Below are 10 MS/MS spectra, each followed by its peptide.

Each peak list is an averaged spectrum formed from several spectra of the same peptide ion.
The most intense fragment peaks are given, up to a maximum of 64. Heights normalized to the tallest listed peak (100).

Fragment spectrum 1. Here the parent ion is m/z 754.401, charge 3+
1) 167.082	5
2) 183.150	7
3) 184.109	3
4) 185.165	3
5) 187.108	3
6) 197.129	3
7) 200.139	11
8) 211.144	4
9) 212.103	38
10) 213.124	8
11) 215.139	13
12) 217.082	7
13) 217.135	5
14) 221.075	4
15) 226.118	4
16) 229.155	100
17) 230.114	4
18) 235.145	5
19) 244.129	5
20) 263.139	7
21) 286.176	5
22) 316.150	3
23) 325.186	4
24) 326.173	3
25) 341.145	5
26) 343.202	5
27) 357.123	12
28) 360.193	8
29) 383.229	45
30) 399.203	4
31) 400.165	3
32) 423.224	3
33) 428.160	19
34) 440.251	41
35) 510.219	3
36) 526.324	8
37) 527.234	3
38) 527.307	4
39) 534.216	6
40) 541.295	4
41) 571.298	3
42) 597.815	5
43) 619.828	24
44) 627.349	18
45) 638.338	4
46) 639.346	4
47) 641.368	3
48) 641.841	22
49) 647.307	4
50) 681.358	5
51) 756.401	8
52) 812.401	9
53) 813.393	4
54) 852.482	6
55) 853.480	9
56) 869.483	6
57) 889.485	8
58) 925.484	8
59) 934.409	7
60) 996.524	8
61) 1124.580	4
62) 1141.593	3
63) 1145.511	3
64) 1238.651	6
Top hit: VIDQADHNSILSVLDANLPAR (confidence 90%)
Order not shown by the fragments: V1-S12, A16-L18, P19-R21
Peak labels: {"a2": 185.165, "y3-NH3": 326.173, "y3": 343.202, "b12-H2O^2": 638.338, "y6": 641.368, "b12^2": 647.307, "y7": 756.401, "y8-NH3": 852.482, "y8": 869.483}

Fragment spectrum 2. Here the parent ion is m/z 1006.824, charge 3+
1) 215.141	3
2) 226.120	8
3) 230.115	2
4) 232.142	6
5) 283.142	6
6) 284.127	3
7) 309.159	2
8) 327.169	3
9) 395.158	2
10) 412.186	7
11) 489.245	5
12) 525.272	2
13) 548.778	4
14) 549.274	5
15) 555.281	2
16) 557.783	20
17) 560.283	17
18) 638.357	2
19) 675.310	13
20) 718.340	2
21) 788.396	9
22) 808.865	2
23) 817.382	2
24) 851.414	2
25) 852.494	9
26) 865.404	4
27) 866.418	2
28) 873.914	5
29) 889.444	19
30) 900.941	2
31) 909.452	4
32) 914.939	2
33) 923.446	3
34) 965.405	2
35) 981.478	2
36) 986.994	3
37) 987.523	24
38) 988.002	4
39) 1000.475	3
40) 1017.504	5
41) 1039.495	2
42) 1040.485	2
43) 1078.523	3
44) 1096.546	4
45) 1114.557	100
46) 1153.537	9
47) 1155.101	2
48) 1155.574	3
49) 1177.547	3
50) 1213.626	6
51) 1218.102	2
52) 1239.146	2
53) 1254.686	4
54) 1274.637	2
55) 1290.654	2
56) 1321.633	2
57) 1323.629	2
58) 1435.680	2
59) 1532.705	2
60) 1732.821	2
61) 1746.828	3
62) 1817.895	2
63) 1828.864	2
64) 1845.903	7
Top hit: ISIGPHC[Carbamidomethyl]WLNPNAELCVPQTIDAGAEGR (confidence 90%)
Order not shown by the fragments: I1-C16, G24-E26, G27-R28
Peak labels: {"int TI": 215.141, "int PQ": 226.120, "int QT": 230.115, "y2": 232.142, "int PNA": 283.142, "int PQT-H2O": 309.159, "int PQT": 327.169, "int PHC[Carbamidomethyl]": 395.158, "int PNAE": 412.186, "y5": 489.245, "int PNAEL": 525.272, "y11-H2O^2": 548.778, "y11-NH3^2": 549.274, "int PQTID": 555.281, "y11^2": 557.783, "y6": 560.283, "y7": 675.310, "y8": 788.396, "y9": 889.444, "y10-NH3": 1000.475, "y10": 1017.504, "y11-H2O": 1096.546, "y11": 1114.557, "y12": 1213.626}

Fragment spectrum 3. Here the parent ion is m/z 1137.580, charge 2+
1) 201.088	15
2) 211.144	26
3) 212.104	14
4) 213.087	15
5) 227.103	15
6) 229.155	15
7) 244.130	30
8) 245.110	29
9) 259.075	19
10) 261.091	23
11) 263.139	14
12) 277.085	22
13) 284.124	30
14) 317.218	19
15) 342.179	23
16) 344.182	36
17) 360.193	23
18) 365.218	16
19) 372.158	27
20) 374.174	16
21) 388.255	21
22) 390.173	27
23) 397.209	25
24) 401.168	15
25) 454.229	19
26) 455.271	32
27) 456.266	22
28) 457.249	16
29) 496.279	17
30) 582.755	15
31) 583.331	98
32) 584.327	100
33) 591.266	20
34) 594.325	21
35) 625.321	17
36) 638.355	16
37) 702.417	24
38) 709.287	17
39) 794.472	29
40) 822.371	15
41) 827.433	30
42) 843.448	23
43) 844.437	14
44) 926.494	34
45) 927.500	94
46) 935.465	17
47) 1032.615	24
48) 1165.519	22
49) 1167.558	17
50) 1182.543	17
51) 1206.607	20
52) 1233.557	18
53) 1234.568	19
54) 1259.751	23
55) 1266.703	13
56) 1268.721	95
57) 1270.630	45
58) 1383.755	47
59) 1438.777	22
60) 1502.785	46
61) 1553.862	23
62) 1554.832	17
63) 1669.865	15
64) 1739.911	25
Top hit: EM[Oxidation]LI[Dioxidation]ADGIDPNELLNSLAAVK (confidence 90%)
Order not shown by the fragments: E1-M2, A5-D6, G7-I8, P10-L14, N15-L17, A19-K21
Peak labels: {"b2-CH4SO": 213.087, "y2-NH3": 229.155, "b2-H2O": 259.075, "b2": 277.085, "y3": 317.218, "b3-H2O": 372.158, "y4": 388.255, "b3": 390.173, "int DGID": 401.168, "int PNEL": 454.229, "y7": 702.417, "y12": 1268.721, "y13": 1383.755, "y15": 1553.862, "y17": 1739.911}

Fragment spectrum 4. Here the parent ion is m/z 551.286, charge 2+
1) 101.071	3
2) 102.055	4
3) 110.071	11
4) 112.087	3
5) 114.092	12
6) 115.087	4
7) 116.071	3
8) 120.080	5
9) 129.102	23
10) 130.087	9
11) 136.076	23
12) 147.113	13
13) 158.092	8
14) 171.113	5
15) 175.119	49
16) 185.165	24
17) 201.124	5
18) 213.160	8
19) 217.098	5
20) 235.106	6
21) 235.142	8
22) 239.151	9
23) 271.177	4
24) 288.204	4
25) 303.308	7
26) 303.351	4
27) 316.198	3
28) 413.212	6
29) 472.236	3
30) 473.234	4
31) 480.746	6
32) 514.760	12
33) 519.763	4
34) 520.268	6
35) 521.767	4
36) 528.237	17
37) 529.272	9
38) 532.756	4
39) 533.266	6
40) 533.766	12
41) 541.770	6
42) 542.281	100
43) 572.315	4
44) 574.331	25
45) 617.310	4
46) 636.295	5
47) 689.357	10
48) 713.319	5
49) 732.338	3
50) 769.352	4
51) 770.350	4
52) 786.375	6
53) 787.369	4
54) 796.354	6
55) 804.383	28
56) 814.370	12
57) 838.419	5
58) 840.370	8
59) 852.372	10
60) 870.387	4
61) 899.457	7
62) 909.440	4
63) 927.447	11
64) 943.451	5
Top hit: VR[Acetyl]DDANTLR (confidence 99%)
Order not shown by the fragments: V1-R2, A5-N6
Peak labels: {"imm(R-NH3)": 112.087, "y1-NH3": 158.092, "y1": 175.119, "y2-NH3": 271.177, "y2": 288.204, "b3": 413.212, "b4": 528.237, "parent-H2O^2": 542.281, "y5": 574.331, "y6": 689.357, "b6": 713.319, "y7-H2O": 786.375, "y7-NH3": 787.369, "b7-H2O": 796.354, "y7": 804.383, "b7": 814.370, "a8": 899.457, "b8-H2O": 909.440, "b8": 927.447}

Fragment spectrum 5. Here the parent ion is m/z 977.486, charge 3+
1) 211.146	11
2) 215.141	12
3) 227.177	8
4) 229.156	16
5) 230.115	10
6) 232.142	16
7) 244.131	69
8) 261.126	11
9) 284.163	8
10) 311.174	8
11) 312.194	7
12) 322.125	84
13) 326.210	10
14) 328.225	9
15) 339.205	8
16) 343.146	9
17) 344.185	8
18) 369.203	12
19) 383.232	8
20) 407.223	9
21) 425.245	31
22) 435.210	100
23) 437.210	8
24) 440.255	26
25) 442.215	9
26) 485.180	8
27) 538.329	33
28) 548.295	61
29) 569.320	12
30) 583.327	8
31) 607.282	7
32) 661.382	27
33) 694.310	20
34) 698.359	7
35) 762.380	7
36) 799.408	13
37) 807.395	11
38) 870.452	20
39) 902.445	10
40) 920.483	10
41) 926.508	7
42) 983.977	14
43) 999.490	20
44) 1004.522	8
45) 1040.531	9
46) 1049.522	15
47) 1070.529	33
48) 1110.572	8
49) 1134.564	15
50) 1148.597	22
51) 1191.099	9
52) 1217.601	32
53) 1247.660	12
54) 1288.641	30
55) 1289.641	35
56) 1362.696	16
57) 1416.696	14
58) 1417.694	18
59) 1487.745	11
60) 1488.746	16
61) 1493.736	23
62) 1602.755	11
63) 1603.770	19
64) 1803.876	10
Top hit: [Methylthio]-FMLLLSTLYSLDAQAFAEATESLHGR (confidence 99%)
Order not shown by the fragments: F1-L11, S22-L23, G25-R26
Peak labels: {"y2": 232.142, "y3": 369.203, "y5": 569.320, "y6": 698.359, "y7": 799.408, "y8": 870.452, "y9": 999.490, "y10": 1070.529, "b9-H2O": 1110.572, "y11": 1217.601, "y12": 1288.641, "y12 iso1": 1289.641, "y13": 1416.696, "y13 iso1": 1417.694, "y14": 1487.745, "y14 iso1": 1488.746, "y15": 1602.755, "y15 iso1": 1603.770}

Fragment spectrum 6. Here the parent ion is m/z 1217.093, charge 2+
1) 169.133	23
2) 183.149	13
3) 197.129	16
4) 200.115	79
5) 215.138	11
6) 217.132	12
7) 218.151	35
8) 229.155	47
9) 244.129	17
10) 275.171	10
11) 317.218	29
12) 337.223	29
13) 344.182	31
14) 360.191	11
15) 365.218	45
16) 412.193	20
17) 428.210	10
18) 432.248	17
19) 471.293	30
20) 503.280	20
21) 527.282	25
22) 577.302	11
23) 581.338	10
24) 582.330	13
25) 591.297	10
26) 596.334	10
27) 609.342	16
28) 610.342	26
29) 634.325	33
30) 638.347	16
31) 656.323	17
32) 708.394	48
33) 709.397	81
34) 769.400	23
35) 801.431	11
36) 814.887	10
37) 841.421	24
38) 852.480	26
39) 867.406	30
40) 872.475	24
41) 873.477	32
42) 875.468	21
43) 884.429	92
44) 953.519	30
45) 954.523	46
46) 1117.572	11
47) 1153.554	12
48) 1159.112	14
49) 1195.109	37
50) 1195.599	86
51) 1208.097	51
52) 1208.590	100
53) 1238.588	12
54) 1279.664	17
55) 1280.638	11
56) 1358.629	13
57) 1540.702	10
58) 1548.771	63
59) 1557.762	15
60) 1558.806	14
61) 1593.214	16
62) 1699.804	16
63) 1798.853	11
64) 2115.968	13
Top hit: RPDLMID[Carboxy]GPLQYDAAVMADVAK (confidence 90%)
Order not shown by the fragments: R1-D7, G8-Q11, Y12-D13, A14-V16, A21-K22
Peak labels: {"y2": 218.151, "y3": 317.218, "y4": 432.248, "y5": 503.280, "y6": 634.325, "b6-H2O": 708.394, "b7-H2O": 867.406, "y9": 875.468, "y11": 1153.554, "parent-H2O^2": 1208.097, "parent-NH3^2": 1208.590, "b11": 1280.638, "b13-H2O": 1540.702, "y15": 1548.771}

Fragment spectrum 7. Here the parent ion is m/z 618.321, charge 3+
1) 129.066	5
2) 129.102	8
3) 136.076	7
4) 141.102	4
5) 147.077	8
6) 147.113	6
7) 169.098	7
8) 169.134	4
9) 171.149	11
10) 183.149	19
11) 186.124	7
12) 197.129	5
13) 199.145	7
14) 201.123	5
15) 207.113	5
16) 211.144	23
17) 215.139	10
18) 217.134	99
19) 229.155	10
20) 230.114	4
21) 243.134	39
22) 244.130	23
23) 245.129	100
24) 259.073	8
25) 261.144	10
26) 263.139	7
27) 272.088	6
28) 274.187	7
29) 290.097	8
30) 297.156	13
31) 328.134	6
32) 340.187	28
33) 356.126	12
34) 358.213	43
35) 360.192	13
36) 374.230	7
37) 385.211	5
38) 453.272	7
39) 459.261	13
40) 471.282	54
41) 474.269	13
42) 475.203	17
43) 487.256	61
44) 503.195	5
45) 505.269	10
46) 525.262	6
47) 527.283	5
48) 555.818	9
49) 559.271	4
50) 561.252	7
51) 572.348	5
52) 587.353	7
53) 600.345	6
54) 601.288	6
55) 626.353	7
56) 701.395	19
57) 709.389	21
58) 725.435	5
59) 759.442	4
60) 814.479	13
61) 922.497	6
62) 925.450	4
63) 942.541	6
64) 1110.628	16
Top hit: SSDIGVLMQNVGTAYAVK (confidence 90%)
Order not shown by the fragments: S1-D3, I4-V6, L7-Q9, N10-V11, G12-V17
Peak labels: {"y1-H2O": 129.102, "imm(Y)": 136.076, "a2": 147.077, "y1": 147.113, "y2-NH3": 229.155, "b3-H2O": 272.088, "b3": 290.097, "b6": 559.271, "y7": 709.389, "y9": 922.497}

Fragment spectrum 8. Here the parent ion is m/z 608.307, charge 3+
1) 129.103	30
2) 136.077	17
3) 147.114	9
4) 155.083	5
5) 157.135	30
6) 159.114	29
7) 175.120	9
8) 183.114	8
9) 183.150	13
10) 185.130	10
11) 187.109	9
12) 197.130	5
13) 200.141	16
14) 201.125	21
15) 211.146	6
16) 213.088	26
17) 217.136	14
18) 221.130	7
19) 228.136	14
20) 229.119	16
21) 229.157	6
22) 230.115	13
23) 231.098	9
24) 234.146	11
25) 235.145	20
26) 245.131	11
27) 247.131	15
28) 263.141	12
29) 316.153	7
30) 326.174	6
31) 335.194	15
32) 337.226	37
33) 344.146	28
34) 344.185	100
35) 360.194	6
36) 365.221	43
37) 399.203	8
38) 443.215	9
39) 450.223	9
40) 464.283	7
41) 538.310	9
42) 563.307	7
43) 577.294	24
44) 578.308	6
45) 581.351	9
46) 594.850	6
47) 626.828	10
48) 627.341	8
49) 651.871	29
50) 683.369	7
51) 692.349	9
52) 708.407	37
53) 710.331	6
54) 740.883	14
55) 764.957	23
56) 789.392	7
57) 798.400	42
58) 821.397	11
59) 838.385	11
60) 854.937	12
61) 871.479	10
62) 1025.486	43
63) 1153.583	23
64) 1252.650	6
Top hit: [Carbamyl]-AIDDLVKGFEELDTSK (confidence 99%)
Order not shown by the fragments: G8-F9
Peak labels: {"y1-H2O": 129.103, "y1": 147.114, "a2": 200.141, "b2": 228.136, "y2": 234.146, "y3": 335.194, "int IDD": 344.146, "int DDLV": 443.215, "y4": 450.223, "y5": 563.307, "y10^2": 577.294, "y11^2": 626.828, "y12^2": 683.369, "y6": 692.349, "y13^2": 740.883, "y14-H2O^2": 789.392, "y14^2": 798.400, "y7": 821.397, "y15^2": 854.937, "y9": 1025.486, "y10": 1153.583, "y11": 1252.650}

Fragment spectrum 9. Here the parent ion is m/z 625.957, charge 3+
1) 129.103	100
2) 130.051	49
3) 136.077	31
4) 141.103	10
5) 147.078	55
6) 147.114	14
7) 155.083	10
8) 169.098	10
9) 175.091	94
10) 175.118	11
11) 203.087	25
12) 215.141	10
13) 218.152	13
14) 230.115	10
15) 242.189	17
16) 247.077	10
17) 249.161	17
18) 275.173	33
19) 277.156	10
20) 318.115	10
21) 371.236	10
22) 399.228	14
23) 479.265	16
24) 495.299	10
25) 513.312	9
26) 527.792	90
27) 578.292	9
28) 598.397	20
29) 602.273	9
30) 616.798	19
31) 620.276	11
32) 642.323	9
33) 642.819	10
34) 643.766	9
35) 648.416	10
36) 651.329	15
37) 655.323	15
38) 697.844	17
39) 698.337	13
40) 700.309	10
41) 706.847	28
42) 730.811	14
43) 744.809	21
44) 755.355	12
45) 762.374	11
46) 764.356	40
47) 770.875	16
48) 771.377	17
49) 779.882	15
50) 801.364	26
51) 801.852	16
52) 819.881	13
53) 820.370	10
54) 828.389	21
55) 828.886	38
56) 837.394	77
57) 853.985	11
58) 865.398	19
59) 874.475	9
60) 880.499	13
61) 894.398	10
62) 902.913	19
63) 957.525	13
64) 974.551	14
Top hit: AMDEQGKSLDDFLIKQ, carrying a potassium ion in place of a proton (+37.956 Da) at an undetermined site (confidence 99%)
Peak labels: {"y1-NH3": 130.051, "y1": 147.078, "a2": 175.091, "b2": 203.087, "int IK": 242.189, "int MD": 247.077, "y2": 275.173, "b3": 318.115, "y3-NH3": 371.236, "y15^3": 602.273, "parent-NH3^3": 620.276, "y11-H2O^2": 642.323, "y11-NH3^2": 642.819, "y5": 648.416, "y11^2": 651.329, "y12-NH3^2": 706.847, "b13^2": 744.809, "y13-H2O^2": 770.875, "y13-NH3^2": 771.377, "y13^2": 779.882, "b14^2": 801.364, "y14-H2O^2": 828.389, "y14-NH3^2": 828.886, "y14^2": 837.394, "b15^2": 865.398, "y15-NH3^2": 894.398, "y15^2": 902.913}

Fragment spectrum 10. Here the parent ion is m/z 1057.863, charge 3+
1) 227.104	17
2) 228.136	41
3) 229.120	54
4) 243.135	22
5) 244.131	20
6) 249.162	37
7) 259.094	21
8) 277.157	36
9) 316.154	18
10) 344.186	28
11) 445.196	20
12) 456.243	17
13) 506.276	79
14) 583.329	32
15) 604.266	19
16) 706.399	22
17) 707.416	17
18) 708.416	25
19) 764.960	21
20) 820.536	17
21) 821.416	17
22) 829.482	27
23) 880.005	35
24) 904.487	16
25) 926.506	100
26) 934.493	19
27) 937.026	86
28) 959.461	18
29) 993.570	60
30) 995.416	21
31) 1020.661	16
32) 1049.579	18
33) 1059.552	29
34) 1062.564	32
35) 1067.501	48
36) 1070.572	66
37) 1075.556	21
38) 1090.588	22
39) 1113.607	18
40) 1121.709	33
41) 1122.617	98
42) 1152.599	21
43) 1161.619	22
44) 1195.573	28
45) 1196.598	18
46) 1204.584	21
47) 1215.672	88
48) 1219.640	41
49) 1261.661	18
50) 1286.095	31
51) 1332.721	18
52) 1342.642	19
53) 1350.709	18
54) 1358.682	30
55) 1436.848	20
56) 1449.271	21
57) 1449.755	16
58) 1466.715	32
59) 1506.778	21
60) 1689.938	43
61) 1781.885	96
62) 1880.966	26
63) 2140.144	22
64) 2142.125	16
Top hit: EVINPDNSYPENTDFSDITSLATFLLKK (confidence 90%)
Order not shown by the fragments: E1-V2, I3-N4, P5-Y9, P10-F15, S16-I18, S20-L21, A22-K28
Peak labels: {"b2": 229.120, "b4": 456.243, "y7": 820.536, "y9": 1020.661, "y19^2": 1070.572, "y10": 1121.709, "y24^2": 1358.682, "y13": 1436.848, "y19": 2140.144}

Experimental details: The sample derives from Escherichia coli. Dissociation method: HCD.